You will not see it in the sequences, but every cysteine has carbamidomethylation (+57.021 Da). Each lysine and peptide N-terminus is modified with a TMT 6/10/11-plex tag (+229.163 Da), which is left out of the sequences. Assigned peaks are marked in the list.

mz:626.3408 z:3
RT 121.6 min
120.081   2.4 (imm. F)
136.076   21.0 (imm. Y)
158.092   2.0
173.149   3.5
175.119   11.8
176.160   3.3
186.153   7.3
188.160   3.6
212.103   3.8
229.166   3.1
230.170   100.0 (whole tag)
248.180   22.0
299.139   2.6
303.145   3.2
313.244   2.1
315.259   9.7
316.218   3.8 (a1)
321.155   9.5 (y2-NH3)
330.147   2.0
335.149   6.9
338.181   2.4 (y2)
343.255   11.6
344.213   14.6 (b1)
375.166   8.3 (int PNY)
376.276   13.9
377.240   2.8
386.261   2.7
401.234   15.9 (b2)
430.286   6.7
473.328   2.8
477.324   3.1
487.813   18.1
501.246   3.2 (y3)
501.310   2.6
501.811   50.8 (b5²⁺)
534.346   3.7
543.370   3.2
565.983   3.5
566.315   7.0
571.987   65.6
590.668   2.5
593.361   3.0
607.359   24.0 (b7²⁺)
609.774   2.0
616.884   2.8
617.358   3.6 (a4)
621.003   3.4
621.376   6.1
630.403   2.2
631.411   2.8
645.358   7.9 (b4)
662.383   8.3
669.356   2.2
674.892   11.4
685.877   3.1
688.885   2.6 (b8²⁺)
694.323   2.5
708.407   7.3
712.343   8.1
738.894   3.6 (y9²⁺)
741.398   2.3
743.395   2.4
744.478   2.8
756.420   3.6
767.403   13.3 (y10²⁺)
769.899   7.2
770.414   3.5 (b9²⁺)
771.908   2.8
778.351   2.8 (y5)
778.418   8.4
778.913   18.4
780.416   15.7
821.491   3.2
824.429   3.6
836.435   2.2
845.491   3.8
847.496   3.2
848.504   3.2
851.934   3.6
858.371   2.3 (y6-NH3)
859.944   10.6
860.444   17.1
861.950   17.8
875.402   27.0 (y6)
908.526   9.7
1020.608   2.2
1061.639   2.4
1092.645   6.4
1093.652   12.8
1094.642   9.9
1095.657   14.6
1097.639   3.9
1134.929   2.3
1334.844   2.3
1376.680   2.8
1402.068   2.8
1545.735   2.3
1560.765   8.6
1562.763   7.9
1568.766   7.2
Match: NGPFKPNYYRY (prob. 0.99)
PTMs: only the fixed ones | Monoisotopic mass: 1876.0037 Da | Mass error: -1.7 ppm | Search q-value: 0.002 | Neutral mass: 1876.001 Da

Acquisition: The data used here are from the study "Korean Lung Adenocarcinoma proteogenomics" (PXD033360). The sample under study is from Homo sapiens. Sample details: material: lung tissue; clinical group: never-smoker lung adenocarcinoma without EGFR or ALK alteration; extract: tryptic peptides, high-pH reversed-phase fraction, global proteome; fraction: 21. enzyme=trypsin. Run on Q Exactive, fragmented with HCD.